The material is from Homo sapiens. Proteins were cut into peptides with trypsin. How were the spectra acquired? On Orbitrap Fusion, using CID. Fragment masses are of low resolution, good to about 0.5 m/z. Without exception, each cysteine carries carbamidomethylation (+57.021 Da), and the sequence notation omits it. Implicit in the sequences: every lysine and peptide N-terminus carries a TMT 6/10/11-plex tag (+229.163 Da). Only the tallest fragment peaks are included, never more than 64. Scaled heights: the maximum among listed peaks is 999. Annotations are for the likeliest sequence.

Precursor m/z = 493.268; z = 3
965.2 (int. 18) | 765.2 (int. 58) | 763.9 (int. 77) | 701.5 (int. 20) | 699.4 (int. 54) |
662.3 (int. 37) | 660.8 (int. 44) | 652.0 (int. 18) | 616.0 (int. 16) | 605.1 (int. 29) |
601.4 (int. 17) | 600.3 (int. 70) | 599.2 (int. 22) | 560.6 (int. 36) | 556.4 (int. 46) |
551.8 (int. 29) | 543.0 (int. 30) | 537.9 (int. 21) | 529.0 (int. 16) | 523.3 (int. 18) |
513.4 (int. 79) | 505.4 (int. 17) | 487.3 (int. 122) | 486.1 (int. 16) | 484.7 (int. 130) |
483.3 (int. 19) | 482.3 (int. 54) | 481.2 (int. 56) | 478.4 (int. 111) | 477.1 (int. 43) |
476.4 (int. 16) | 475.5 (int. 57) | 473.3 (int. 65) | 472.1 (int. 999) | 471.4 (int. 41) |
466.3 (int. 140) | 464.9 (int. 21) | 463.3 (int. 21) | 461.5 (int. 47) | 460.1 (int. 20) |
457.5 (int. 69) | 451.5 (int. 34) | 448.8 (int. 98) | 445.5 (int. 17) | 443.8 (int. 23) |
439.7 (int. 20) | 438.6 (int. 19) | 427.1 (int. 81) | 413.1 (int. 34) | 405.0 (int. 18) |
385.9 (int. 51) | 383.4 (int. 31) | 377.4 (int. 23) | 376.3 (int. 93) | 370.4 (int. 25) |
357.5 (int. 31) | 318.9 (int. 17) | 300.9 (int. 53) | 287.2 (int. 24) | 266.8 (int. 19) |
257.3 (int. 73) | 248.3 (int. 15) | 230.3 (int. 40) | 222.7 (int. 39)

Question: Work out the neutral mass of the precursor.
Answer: 1476.782 Da, obtained as 3 × (m/z − 1.00728).

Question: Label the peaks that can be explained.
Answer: 376.3 [y1], 478.4 [y6-H2O++], 513.4 [y2], 600.3 [y3], 601.4 [y3 M+1], 765.2 [b4]

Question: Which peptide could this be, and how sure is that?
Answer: M(ox)QMELSHK
Estimated confidence: very likely

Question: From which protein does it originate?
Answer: Mitotic spindle assembly checkpoint protein MAD1 (MAD1L1, Q9Y6D9), residues 72 to 79.

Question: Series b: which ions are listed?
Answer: b4.

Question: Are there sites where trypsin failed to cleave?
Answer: No.